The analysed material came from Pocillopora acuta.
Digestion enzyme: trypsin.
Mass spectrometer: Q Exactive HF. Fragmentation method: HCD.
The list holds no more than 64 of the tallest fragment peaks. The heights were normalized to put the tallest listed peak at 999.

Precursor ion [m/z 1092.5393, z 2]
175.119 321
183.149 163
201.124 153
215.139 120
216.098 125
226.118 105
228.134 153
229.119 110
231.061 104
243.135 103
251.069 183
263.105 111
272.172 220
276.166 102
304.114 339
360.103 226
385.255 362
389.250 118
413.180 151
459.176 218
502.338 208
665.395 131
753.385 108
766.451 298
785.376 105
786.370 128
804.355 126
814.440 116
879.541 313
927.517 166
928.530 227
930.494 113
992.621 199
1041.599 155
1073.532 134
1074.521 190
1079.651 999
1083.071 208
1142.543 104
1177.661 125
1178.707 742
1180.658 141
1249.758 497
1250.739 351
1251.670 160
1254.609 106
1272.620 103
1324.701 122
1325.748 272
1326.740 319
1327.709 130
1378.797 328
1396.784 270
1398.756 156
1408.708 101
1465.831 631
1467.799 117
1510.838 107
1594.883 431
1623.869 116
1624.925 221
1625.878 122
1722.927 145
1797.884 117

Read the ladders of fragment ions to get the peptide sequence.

The precursor appears at m/z 1092.5393 with charge 2+; its neutral mass is 2183.064 Da.

From the C-terminus, the y series, with water plus one proton (19.018) as its origin:
y1 175.119: +156.101 = R
y2 276.166: +101.047 = T
y3 389.250: +113.084 = L/I
y4 502.338: +113.088 = L/I
y5 665.395: +163.057 = Y
y6 766.451: +101.056 = T
y7 879.541: +113.090 = L/I
y8 992.621: +113.080 = L/I
y9 1079.651: +87.030 = S
y10 1178.707: +99.056 = V
y11 1249.758: +71.051 = A
y12 1378.797: +129.039 = E
y13 1465.831: +87.034 = S
y14 1594.883: +129.052 = E
y15 1722.927: +128.044 = Q
Delta mass, final y ion to intact peptide (MH+): 461.14 = unidentified residues

Partial sequence: (461.14 Da)QESEAVSLLTYLLTR. I and L are not distinguished.

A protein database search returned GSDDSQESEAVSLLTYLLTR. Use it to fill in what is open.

461.14: GSDDS, 461.139 by calculation
The whole peptide comes to 2183.059 Da, against 2183.064 measured.

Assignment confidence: 0.99
Peak annotations:
1079.651  y9
1178.707  y10
1465.831  y13
1249.758  y11
1594.883  y14
1378.797  y12
175.119  y1
879.541  y7
766.451  y6
502.338  y4
992.621  y8
201.124  int. SL
1722.927  y15
665.395  y5
216.098  int. SQ
215.139  int. LT
389.250  y3
231.061  int. DD
276.166  y2